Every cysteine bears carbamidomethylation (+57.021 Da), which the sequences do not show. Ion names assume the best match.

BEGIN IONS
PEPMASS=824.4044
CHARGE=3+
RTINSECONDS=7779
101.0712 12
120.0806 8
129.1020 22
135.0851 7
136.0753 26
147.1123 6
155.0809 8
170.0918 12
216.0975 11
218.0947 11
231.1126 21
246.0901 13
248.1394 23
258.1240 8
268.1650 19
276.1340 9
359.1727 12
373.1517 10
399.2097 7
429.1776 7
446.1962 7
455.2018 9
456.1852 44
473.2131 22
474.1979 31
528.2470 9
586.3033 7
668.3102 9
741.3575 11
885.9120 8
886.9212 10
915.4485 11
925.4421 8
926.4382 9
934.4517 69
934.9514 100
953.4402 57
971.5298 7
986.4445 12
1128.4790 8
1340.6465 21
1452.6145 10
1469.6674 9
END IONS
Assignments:
ion	m/z
y1	147.1123
y6	741.3575
y8	953.4402
y12	1340.6465
y13	1469.6674
y16^2	885.9120
y17^2	934.4517
b2	276.1340
y1-H2O	129.1020
y17-H2O^2	925.4421
b2-H2O	258.1240
b3-NH3	373.1517
b4-H2O	473.2131
b4-NH3	474.1979
b5-H2O	586.3033
a1	101.0712
a2	248.1394
internal-PG	155.0809
internal-NT	216.0975
internal-IPG	268.1650
internal-PGIME	528.2470
Imm-F	120.0806
Imm-Y	136.0753
y17^2 iso1	934.9514
Assignment: QFNTIPGIMEGTTKPDYATCVK
Assignment confidence: 45%
Runners-up: QFNTIPGLMEGTTKPDYATCVK, 45%
I/L variants: identical fragment masses.

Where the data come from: The digest was prepared with trypsin. Note that the instrument was Q Exactive.